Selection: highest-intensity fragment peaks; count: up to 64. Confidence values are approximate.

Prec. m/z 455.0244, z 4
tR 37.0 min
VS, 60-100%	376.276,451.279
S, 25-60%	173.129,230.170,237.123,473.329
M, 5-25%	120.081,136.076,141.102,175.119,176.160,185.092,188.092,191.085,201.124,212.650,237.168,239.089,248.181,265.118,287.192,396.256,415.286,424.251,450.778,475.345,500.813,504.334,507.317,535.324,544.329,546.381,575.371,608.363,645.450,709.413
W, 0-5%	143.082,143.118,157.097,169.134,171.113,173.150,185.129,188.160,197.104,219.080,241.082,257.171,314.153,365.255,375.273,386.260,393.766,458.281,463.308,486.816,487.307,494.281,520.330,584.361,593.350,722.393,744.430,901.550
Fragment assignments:
- y1, 376.276
- y2, 473.329
- y2++, 237.168
- b3++, 365.255
- b4++, 393.766
- b5, 901.550
- b5++, 451.279
- b6++, 500.813
- b7++, 544.329
- b8++, 608.363
- y3-H2O, 584.361
- b7-H2O++, 535.324
- tag ion, 230.170
First choice: [TMT6plex]-K[TMT6plex]AAGDVSQEPK[TMT6plex]
ID confidence: 0.99
Other contenders: nothing close
Modified residues: a TMT 6/10/11-plex tag on the N-terminus, a TMT 6/10/11-plex tag on K1 and a TMT 6/10/11-plex tag on K11 | Elemental formula: C71[13C]12H140N17[15N]3O24 | Intensity explained: 48% | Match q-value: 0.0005 | Protein match: High mobility group nucleosome-binding domain-containing protein 5 (Hmgn5, Q9JL35) | Precursor neutral mass: 1816.068 Da | Order not shown by the fragments: K1-A3

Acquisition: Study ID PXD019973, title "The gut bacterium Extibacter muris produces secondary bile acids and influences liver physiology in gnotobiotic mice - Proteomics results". The sample is from Mus musculus. Recorded for this sample: material: liver. The digesting enzyme was trypsin. Measured on Q Exactive HF.